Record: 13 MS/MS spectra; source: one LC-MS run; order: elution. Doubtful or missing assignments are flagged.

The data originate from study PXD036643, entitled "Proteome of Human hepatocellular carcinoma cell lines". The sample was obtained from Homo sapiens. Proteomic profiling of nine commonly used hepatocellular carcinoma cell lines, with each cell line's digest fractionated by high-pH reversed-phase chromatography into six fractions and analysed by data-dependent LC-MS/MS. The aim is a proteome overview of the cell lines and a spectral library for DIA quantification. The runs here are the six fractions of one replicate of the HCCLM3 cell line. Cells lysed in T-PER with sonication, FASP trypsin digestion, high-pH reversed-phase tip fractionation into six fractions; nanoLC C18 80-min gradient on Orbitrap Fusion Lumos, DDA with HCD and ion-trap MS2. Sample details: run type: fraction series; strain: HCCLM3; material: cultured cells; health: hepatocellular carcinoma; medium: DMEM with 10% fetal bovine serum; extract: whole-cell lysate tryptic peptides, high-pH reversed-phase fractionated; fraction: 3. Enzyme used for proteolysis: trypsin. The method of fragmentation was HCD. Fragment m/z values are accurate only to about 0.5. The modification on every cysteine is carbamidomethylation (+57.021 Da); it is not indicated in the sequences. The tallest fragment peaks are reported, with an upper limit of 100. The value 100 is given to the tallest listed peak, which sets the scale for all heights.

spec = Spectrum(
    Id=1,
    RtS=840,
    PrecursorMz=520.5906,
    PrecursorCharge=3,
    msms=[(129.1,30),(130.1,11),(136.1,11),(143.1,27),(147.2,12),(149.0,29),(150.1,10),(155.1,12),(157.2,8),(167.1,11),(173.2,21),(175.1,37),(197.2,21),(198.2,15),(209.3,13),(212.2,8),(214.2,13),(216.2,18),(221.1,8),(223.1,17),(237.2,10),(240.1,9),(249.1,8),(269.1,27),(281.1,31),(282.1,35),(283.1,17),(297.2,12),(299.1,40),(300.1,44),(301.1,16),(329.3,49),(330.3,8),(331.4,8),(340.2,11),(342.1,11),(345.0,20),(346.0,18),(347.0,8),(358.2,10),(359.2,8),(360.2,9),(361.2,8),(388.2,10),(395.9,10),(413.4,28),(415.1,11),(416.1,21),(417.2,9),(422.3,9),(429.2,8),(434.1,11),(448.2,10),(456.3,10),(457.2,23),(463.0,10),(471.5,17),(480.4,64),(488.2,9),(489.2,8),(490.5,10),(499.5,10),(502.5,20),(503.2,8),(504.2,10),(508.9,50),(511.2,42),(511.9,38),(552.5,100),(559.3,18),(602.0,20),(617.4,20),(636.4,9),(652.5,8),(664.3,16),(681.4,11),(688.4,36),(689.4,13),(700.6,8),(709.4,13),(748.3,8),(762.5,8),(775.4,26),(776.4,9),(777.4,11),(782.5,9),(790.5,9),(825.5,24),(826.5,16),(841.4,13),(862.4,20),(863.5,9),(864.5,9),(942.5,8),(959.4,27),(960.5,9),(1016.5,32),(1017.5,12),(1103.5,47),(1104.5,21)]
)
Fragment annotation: 175.1 (y1), 329.3 (y3), 617.4 (y5), 688.4 (y6), 775.4 (y7), 862.4 (y8), 959.4 (y9), 480.4 (y9²⁺), 1016.5 (y10), 508.9 (y10²⁺), 1103.5 (y11), 602.0 (y12²⁺), 652.5 (y13²⁺), 709.4 (y15²⁺), 143.1 (b2), 129.1 (b4²⁺), 358.2 (b5), 157.2 (y1-H2O), 457.2 (b6 or y4), 552.5 (y11²⁺ or b13²⁺), 689.4 (y6 M+1), 776.4 (y7 M+1), 863.5 (y8 M+1), 960.5 (y9 M+1), 1017.5 (y10 M+1), 1104.5 (y11 M+1)
ID: AAGGTVSGPSSACKPGR (prob. 0.99)
Precursor error: -1.4 ppm; Neutral mass: 1558.750 Da; Specificity: one end was not made by the enzyme; Residues whose order the peaks leave open: C13-K14, P15-G16

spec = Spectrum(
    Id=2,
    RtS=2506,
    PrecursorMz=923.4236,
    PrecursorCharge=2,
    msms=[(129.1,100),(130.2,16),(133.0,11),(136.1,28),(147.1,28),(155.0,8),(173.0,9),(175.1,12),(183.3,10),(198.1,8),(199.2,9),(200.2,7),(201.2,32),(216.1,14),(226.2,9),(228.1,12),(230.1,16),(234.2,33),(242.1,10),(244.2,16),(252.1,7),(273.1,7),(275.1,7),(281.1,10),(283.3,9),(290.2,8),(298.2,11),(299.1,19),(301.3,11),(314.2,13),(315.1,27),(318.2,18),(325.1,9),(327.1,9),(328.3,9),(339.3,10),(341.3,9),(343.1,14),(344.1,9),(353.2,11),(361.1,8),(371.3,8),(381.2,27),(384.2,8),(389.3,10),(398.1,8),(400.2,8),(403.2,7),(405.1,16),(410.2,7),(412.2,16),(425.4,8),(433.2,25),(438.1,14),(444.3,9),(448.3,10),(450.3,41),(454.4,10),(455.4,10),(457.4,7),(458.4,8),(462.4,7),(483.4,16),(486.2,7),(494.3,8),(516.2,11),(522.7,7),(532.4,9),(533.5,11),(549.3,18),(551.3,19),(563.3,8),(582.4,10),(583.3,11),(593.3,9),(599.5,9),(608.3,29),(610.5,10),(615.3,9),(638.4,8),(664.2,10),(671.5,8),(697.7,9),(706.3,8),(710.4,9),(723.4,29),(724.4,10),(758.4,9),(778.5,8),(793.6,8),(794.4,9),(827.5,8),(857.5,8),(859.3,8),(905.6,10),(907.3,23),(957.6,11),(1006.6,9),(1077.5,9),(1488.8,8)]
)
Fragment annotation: 147.1 (y1), 234.2 (y2), 381.2 (y3), 494.3 (y4), 551.3 (y5), 608.3 (y6), 723.4 (y7), 794.4 (y8), 957.6 (y9), 244.2 (b2), 301.3 (b3), 516.2 (b5), 615.3 (b6), 129.1 (y1-H2O), 706.3 (y7-NH3), 226.2 (b2-H2O), 371.3 (b4-NH3), 273.1 (a3), 216.1 (a2 or y2-H2O), 136.1 (immonium Y), 724.4 (y7 M+1)
ID: DKGSQVCNYAN[Deamidated]GGLFSK (prob. 0.98)
Precursor error: -2.0 ppm; Neutral mass: 1844.833 Da; Residues whose order the peaks leave open: D1-K2, S4-Q5, C7-N8

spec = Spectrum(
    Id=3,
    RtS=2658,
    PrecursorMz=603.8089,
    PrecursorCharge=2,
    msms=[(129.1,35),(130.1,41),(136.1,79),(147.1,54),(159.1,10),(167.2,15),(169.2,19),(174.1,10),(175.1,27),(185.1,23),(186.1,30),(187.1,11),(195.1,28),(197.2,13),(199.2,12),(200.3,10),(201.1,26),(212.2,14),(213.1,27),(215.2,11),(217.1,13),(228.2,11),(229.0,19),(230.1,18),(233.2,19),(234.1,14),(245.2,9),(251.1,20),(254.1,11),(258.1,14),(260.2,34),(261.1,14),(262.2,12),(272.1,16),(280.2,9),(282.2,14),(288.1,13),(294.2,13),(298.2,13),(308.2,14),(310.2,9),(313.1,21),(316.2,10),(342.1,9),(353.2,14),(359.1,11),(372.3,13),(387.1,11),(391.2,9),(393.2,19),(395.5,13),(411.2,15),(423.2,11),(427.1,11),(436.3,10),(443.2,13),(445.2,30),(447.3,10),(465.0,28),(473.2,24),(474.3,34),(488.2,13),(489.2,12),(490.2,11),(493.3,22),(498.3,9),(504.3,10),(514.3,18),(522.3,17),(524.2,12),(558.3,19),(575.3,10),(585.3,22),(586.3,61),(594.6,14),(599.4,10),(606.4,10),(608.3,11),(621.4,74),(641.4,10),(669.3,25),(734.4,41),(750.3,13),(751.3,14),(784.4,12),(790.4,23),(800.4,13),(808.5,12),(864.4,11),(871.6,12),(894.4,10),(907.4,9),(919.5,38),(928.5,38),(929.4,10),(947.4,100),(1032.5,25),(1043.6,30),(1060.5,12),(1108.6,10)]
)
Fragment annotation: 147.1 (y1), 260.2 (y2), 411.2 (y3), 524.2 (y4), 621.4 (y5), 734.4 (y6), 871.6 (y7), 928.5 (y8), 465.0 (y8²⁺), 1043.6 (y9), 473.2 (b4), 586.3 (b5), 947.4 (b8), 474.3 (b8²⁺), 1060.5 (b9), 129.1 (y1-H2O), 130.1 (y1-NH3), 251.1 (a2), 308.2 (a3), 445.2 (a4), 929.4 (y8 M+1)
ID: YDGHLPIEIK with a sodium ion in place of a proton (+21.982 Da); the site is not settled (prob. 0.90)
Neutral mass: 1205.603 Da

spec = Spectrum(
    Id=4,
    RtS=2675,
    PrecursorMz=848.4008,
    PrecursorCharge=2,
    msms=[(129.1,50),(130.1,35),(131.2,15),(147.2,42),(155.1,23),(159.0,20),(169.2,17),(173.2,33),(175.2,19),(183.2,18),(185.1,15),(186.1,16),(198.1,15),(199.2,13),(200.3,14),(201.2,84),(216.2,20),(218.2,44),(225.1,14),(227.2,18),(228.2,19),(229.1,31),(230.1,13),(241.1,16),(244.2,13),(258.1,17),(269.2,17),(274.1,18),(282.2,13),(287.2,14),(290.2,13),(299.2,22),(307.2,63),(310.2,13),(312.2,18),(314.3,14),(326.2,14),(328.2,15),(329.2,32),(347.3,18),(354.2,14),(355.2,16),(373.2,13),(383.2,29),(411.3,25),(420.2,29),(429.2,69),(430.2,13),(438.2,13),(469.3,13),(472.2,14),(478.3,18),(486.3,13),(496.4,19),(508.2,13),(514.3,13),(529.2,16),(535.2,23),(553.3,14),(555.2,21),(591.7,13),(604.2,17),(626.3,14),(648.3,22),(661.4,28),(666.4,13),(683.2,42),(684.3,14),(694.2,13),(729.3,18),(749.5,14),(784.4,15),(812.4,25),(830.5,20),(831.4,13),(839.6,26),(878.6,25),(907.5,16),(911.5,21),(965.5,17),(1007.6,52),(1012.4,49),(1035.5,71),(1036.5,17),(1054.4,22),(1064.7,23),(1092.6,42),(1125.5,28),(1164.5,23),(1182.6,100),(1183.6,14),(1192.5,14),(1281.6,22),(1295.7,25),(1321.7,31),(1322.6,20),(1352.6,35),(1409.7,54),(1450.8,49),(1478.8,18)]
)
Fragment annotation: 147.2 (y1), 218.2 (y2), 347.3 (y3), 604.2 (y5), 661.4 (y6), 812.4 (y7), 911.5 (y8), 1012.4 (y9), 1125.5 (y10), 1182.6 (y11), 1295.7 (y12), 1352.6 (y13), 1409.7 (y14), 784.4 (y16²⁺), 129.1 (b2), 186.1 (b3), 287.2 (b4), 514.3 (b7), 1035.5 (b12), 1092.6 (b13), 1478.8 (b16), 329.2 (y3-H2O), 269.2 (b4-H2O), 326.2 (b5-H2O), 383.2 (b6-H2O), 496.4 (b7-H2O), 553.3 (b8-H2O), 666.4 (b9-H2O), 373.2 (a6), 486.3 (a7), 839.6 (p-H2O²⁺), 1036.5 (b12 M+1), 1183.6 (y11 M+1)
ID: GAGTGGLGLTVEGPCEAK with a sodium ion in place of a proton (+21.982 Da) (unlocalised) (prob. 0.90)
Neutral mass: 1694.787 Da

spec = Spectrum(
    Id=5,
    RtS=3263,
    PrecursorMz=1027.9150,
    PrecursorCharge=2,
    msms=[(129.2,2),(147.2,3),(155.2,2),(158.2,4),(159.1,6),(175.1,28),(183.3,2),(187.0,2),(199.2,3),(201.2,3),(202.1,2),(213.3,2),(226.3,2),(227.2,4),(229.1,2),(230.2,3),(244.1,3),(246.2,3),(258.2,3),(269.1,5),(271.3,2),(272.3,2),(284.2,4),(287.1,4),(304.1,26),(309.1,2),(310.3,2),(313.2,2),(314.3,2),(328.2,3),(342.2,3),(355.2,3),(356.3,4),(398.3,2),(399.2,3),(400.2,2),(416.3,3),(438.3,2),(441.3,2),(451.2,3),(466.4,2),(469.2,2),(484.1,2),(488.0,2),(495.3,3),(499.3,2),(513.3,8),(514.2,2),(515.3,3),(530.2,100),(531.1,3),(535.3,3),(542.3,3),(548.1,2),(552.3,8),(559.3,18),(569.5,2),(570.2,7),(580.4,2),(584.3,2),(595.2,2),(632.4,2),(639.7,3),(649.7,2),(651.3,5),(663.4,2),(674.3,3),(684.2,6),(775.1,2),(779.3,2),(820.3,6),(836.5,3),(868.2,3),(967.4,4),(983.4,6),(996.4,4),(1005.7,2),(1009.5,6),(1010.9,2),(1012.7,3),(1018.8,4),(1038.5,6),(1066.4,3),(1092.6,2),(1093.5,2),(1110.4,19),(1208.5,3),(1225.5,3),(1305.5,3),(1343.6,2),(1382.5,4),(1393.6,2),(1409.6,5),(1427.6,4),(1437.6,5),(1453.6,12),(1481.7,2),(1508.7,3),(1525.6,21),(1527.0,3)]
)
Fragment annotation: 175.1 (y1), 304.1 (y2), 530.2 (y4), 1343.6 (y11), 1525.6 (b12), 287.1 (y2-NH3), 513.3 (y4-NH3), 284.2 (b2-NH3), 1393.6 (b11-NH3), 684.2 (a5), 868.2 (a7), 1382.5 (a11), 514.2 (y4-NH3 M+1), 531.1 (y4 M+1)
ID: WNDNCPSWNTIDPEER with a sodium ion in place of a proton (+21.982 Da) (unlocalised) (prob. 0.40)
Neutral mass: 2053.815 Da

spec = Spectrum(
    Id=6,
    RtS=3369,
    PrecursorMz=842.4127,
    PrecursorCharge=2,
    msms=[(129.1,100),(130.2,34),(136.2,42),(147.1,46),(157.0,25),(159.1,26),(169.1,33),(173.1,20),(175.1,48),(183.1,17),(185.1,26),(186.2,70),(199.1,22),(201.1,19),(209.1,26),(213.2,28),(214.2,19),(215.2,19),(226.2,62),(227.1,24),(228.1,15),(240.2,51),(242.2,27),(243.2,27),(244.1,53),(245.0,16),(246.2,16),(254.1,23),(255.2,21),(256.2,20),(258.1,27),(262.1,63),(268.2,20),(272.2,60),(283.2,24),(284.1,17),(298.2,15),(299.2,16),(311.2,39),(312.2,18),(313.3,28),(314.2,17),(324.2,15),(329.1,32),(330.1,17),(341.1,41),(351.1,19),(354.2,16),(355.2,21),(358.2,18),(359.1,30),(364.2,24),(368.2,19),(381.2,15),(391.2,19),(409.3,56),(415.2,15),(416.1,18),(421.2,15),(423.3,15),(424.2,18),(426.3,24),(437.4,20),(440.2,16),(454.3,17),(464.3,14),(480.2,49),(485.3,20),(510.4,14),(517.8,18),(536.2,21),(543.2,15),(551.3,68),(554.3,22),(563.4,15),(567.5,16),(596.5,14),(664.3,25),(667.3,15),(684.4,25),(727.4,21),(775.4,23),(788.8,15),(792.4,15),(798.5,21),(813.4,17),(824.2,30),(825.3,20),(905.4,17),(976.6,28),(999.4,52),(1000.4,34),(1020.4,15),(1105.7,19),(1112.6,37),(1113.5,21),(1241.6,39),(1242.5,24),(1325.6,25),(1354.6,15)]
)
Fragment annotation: 147.1 (y1), 262.1 (y2), 391.2 (y3), 1112.6 (y10), 129.1 (b2), 242.2 (b3), 329.1 (b4), 485.3 (b5), 244.1 (y2-H2O), 536.2 (y4-H2O), 792.4 (y7-H2O), 311.2 (b4-H2O), 554.3 (y4 or b6-H2O), 136.2 (immonium Y), 1113.5 (y10 M+1)
ID: AGISRSSSQGKAYEN[Deamidated]K (prob. 0.95)
Precursor error: -6.8 ppm; Neutral mass: 1682.811 Da; Residues whose order the peaks leave open: A1-G2, S7-Y13

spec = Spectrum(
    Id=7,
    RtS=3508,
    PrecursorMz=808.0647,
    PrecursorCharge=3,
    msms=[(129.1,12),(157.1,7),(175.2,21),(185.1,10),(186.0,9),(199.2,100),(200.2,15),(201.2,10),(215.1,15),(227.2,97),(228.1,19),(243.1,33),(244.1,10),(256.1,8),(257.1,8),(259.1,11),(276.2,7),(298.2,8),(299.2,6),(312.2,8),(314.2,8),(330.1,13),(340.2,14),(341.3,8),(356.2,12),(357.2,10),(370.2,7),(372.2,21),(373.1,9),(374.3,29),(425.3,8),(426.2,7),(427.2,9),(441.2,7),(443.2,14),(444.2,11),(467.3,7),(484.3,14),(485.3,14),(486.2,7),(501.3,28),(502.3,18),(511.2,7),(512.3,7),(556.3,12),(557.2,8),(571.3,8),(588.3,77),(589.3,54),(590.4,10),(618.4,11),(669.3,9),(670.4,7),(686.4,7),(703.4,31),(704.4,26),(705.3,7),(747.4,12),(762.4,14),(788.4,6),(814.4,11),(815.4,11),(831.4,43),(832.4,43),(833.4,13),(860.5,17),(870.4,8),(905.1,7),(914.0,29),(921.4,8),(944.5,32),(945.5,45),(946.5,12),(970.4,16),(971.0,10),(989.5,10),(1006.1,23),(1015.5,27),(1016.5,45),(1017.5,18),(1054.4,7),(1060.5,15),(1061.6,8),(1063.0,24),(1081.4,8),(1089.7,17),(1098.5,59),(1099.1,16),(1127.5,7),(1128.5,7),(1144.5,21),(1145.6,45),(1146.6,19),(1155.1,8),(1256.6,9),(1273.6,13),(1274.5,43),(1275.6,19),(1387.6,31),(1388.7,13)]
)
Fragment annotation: 175.2 (y1), 374.3 (y3), 618.4 (y5), 747.4 (y6), 860.5 (y7), 989.5 (y8), 1060.5 (y9), 870.4 (y15²⁺), 914.0 (y16²⁺), 970.4 (y17²⁺), 1006.1 (y18²⁺), 1063.0 (y19²⁺), 1098.5 (y20²⁺), 1155.1 (y21²⁺), 227.2 (b2), 298.2 (b3), 921.4 (b9), 157.1 (y1-H2O), 356.2 (y3-H2O), 905.1 (y16-H2O²⁺), 199.2 (a2), 1061.6 (y9 M+1)
ID: IIANALSSEPACLAEIEEDKAR with a sodium ion in place of a proton (+21.982 Da); the site is not settled (prob. 0.90)
Neutral mass: 2421.172 Da

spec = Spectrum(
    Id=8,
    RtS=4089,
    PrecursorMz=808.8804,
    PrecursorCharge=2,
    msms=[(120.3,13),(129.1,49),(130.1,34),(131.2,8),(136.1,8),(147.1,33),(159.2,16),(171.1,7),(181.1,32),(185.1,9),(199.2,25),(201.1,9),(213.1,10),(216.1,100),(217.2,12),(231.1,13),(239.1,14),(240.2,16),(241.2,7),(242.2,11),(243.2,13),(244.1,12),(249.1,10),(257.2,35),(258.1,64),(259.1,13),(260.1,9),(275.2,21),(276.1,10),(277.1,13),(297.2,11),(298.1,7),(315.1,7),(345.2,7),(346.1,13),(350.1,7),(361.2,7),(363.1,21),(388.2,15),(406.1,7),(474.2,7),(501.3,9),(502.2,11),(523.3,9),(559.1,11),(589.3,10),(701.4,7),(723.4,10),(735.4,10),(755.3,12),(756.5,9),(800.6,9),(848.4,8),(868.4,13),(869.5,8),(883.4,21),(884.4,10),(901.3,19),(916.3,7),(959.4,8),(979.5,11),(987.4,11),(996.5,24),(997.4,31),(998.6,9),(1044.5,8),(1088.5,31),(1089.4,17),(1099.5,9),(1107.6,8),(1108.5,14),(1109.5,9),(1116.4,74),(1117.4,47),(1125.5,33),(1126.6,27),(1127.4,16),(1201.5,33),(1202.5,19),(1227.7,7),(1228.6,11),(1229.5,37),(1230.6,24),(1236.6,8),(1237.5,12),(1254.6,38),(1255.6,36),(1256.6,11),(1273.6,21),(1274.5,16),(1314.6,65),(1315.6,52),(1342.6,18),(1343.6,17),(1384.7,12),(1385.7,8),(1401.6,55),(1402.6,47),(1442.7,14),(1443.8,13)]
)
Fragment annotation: -
ID: unassigned
Neutral mass: 1615.746 Da

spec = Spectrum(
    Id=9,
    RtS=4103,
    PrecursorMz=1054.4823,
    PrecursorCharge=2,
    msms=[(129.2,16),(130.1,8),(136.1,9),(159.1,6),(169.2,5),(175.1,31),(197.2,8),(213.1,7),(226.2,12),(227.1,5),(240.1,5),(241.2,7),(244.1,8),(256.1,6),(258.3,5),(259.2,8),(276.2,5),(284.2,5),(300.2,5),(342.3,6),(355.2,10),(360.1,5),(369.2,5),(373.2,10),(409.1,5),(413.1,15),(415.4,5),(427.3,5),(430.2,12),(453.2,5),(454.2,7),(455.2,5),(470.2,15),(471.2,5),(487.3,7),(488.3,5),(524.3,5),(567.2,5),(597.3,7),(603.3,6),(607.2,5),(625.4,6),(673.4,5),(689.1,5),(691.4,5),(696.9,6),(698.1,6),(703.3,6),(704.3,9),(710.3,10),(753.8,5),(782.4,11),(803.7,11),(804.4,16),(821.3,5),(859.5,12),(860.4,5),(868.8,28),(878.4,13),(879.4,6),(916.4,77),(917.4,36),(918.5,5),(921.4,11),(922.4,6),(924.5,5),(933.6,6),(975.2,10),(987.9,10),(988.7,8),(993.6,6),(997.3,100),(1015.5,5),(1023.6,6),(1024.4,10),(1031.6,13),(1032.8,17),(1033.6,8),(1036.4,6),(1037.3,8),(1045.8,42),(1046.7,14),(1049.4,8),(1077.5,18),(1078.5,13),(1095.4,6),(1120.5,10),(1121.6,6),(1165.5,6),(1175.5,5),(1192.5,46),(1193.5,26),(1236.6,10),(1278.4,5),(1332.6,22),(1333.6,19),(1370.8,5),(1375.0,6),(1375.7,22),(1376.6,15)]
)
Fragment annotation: -
ID: no confident match
Neutral mass: 2106.950 Da

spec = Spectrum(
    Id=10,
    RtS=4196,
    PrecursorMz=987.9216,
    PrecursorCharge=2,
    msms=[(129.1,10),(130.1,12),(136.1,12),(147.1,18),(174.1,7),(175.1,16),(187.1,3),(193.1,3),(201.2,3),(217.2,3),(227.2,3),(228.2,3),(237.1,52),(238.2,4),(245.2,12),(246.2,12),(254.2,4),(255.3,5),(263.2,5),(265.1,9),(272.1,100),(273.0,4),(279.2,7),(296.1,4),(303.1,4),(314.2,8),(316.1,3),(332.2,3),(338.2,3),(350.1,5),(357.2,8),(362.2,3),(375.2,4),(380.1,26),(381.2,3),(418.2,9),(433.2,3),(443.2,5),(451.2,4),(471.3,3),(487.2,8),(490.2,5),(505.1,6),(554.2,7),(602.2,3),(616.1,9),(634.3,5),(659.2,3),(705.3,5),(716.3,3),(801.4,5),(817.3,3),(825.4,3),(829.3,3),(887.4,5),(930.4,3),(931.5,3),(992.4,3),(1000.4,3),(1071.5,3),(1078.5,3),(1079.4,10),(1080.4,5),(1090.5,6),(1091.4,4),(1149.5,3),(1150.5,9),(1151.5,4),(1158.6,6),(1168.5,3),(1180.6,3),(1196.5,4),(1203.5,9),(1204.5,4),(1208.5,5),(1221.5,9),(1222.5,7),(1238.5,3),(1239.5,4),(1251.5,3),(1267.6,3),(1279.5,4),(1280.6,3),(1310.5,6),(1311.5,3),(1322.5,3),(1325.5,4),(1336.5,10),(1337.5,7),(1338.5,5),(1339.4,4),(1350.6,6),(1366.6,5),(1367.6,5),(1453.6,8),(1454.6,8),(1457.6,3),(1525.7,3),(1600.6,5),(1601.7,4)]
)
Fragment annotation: 147.1 (y1), 246.2 (y2), 375.2 (y3), 490.2 (y4), 930.4 (y8), 1090.5 (y9), 1203.5 (y10), 602.2 (y10²⁺), 1366.6 (y11), 1453.6 (y12), 265.1 (b2), 380.1 (b3), 451.2 (b4), 1196.5 (b10), 1338.5 (b12), 1600.6 (b14), 129.1 (y1-H2O), 130.1 (y1-NH3), 228.2 (y2-H2O), 357.2 (y3-H2O), 362.2 (b3-H2O), 433.2 (b4-H2O), 237.1 (a2), 1168.5 (a10), 1239.5 (a11), 1310.5 (a12), 1457.6 (a13), 136.1 (immonium Y), 381.2 (b3 M+1), 1091.4 (y9 M+1), 1204.5 (y10 M+1), 1339.4 (b12 M+1), 1367.6 (y11 M+1), 1454.6 (y12 M+1), 1601.7 (b14 M+1)
ID: TYDAASYICEAAFDEVK and a sodium ion in place of a proton (+21.982 Da), position not fixed by the fragments (prob. 0.90)
Neutral mass: 1973.829 Da

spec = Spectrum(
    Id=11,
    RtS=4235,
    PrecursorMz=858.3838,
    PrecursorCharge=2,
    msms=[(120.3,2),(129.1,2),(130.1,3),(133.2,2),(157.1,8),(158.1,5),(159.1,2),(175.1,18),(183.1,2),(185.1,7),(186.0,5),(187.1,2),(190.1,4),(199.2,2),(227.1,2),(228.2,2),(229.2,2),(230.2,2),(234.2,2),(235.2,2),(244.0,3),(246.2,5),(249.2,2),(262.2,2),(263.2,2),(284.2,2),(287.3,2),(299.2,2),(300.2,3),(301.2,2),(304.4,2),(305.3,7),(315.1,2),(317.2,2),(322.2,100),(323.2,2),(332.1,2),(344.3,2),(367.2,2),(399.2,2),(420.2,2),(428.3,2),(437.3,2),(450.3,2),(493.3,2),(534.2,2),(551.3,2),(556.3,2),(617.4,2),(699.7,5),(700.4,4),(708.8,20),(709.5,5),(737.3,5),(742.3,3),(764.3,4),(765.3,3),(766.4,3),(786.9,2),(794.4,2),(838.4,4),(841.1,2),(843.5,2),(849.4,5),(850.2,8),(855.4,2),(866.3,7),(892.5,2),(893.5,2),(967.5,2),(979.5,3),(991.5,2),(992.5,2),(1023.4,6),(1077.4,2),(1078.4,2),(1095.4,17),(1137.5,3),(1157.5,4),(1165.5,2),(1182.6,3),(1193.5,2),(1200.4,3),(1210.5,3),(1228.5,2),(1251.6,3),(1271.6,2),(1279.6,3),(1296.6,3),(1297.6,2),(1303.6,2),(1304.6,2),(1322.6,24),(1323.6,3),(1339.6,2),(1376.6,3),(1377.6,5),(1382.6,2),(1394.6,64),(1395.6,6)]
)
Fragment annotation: -
ID: no confident match
Neutral mass: 1714.753 Da

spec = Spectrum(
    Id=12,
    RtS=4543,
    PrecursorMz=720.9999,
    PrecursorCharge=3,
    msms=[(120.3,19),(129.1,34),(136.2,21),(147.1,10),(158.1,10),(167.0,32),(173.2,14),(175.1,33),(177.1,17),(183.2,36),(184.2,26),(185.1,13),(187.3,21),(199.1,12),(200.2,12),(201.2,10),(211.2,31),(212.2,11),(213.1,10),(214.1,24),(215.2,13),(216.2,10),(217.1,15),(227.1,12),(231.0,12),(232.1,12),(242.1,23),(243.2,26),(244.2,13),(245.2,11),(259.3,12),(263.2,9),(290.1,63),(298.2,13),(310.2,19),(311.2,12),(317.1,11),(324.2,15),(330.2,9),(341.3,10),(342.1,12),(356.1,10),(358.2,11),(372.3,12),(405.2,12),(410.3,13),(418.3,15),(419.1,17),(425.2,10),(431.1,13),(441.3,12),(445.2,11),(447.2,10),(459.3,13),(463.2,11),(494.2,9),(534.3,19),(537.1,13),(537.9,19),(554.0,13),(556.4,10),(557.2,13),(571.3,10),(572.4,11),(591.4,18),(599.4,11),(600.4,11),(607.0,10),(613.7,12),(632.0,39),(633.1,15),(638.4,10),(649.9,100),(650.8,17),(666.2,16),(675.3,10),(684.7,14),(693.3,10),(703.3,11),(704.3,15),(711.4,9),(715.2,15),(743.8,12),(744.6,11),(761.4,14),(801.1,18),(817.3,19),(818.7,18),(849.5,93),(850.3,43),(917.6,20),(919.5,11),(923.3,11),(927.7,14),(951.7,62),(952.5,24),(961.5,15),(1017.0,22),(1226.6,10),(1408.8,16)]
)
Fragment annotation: 175.1 (y1), 290.1 (y2), 405.2 (y3), 534.3 (y4), 761.4 (y6), 961.5 (y8), 801.1 (y13²⁺), 849.5 (y14²⁺), 923.3 (y15²⁺), 951.7 (y16²⁺), 1017.0 (y17²⁺), 317.1 (b3), 158.1 (y1-NH3), 242.1 (b2-H2O), 447.2 (b4-NH3), 232.1 (a2), 715.2 (p-H2O³⁺), 136.2 (immonium Y)
ID: QMGFPLIYVEAEQVEDDR plus a sodium ion in place of a proton (+21.982 Da), site not determined (prob. 0.90)
Neutral mass: 2159.978 Da

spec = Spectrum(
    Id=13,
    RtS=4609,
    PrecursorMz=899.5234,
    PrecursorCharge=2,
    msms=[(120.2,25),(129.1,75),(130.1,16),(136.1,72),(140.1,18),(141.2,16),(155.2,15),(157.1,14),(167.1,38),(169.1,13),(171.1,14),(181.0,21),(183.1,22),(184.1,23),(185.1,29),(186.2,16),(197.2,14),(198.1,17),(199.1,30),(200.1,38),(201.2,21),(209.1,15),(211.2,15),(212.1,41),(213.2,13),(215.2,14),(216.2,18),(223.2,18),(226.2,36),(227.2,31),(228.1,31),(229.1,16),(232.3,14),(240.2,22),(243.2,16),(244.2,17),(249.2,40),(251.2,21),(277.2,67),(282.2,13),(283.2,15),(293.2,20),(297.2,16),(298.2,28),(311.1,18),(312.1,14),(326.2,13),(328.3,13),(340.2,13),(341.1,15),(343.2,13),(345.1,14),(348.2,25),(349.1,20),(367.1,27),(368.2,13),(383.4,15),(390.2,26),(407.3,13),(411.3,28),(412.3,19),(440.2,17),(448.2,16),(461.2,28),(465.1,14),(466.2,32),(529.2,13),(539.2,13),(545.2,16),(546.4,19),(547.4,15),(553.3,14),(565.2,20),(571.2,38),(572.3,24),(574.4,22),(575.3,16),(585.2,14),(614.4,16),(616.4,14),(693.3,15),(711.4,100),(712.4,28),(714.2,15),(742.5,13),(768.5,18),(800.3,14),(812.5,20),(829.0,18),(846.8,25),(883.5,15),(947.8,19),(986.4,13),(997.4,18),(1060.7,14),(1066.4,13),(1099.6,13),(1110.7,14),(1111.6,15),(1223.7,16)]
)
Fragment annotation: 345.1 (y3), 614.4 (y6), 711.4 (y7), 812.5 (y8), 883.5 (y9), 997.4 (y10), 1110.7 (y11), 1223.7 (y12), 277.2 (b2), 390.2 (b3), 574.4 (b5), 129.1 (y1-H2O), 249.2 (a2), 546.4 (a5), 712.4 (y7 M+1)
ID: YLIIALLNATPGPDVVK with an M+1 precursor (prob. 0.80)
Neutral mass: 1797.032 Da (M+1 peak)